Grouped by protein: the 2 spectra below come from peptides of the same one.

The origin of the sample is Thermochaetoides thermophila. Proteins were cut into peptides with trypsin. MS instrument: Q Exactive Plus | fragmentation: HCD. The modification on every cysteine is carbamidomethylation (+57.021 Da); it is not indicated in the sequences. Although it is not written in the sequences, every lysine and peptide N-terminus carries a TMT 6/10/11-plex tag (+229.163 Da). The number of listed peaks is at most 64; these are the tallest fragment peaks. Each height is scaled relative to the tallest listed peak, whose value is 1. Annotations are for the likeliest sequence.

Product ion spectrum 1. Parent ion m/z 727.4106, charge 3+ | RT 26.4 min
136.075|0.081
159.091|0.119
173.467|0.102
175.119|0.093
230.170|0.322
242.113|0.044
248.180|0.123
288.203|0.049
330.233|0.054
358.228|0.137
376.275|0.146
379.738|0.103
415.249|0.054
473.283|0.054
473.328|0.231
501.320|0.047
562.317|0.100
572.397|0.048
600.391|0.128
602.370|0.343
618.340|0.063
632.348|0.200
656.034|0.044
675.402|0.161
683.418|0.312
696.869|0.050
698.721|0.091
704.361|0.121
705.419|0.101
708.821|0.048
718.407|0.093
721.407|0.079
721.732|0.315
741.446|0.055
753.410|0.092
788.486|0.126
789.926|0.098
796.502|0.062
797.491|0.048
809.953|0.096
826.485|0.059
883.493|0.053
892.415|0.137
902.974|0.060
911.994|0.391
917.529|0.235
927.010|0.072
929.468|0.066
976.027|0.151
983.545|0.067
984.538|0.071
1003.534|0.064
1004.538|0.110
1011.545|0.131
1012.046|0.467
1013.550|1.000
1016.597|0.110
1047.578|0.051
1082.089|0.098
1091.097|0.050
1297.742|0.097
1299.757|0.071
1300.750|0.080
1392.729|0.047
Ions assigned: 911.99 -> y13++ | 602.37 -> y3 | 230.17 -> cleaved tag | 721.73 -> precursor-NH3+++ | 917.53 -> b6 | 632.35 -> y8++ | 675.40 -> b4 | 376.28 -> y1 | 358.23 -> b1 | 788.49 -> b5 | 1016.60 -> b7 | 379.74 -> y4++ | 562.32 -> b3 | 789.93 -> b11++ | 809.95 -> y11++ | 753.41 -> y10++ | 136.08 -> imm Y | 721.41 -> precursor-H2O+++ | 984.54 -> y6-NH3 | 983.55 -> y6-H2O | 902.97 -> b13++ | 741.45 -> y4-NH3 | 330.23 -> a1 | 415.25 -> b2 | 883.49 -> y12++ | 696.87 -> y9++ | 1392.73 -> y9
Sequence: QGFLLEVYNERPEK
Confidence: 99%

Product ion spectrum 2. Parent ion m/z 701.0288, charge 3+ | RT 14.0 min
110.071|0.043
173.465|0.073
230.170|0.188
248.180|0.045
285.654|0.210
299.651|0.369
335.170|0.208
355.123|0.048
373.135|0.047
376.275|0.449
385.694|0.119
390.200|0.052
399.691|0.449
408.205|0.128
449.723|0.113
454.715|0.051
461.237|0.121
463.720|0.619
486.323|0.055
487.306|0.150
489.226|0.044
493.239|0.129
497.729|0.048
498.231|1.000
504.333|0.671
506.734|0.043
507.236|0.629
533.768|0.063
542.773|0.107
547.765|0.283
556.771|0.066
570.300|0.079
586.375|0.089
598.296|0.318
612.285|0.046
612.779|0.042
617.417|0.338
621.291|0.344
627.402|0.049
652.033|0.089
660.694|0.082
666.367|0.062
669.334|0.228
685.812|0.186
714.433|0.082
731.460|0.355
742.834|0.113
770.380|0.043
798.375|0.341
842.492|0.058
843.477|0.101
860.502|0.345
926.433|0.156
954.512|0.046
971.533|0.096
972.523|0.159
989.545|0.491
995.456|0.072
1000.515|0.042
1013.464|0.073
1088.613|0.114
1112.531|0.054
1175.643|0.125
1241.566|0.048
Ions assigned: 498.23 -> b7-H2O++ | 504.33 -> y2 | 507.24 -> b7++ | 463.72 -> b6++ | 989.55 -> y6 | 376.28 -> y1 | 399.69 -> b5++ | 299.65 -> b3++ | 731.46 -> y4 | 860.50 -> y5 | 621.29 -> b9++ | 798.38 -> b5 | 617.42 -> y3 | 598.30 -> b3 | 547.77 -> b8-H2O++ | 669.33 -> b4 | 335.17 -> b4++ | 230.17 -> cleaved tag | 685.81 -> b10++ | 972.52 -> y6-NH3 | 926.43 -> b6 | 487.31 -> y2-NH3 | 1175.64 -> y8 | 461.24 -> b2 | 1088.61 -> y7 | 742.83 -> b11++ | 843.48 -> y5-NH3 | 971.53 -> y6-H2O | 714.43 -> y4-NH3 | 570.30 -> a3 | 1013.46 -> b7 | 995.46 -> b7-H2O | 556.77 -> b8++ | 842.49 -> y5-H2O | 486.32 -> y2-H2O | 1112.53 -> b8 | 390.20 -> b1 | 454.72 -> b6-H2O++ | 355.12 -> internal-EEN-H2O | 1241.57 -> b9 | 373.14 -> internal-EEN | 612.29 -> b9-H2O++ | 110.07 -> imm H | 770.38 -> a5 | 612.78 -> b9-NH3++
Sequence: CAHAEQSVEENLQK
Confidence: 99%

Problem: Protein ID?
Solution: glutamine--tRNA ligase (CTHT_0030930, G0S470, Chaetomium thermophilum).

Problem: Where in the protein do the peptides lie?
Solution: QGFLLEVYNERPEK (98-111), CAHAEQSVEENLQK (230-243).

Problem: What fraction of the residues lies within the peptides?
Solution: 4% coverage, from 28 of 655 residues.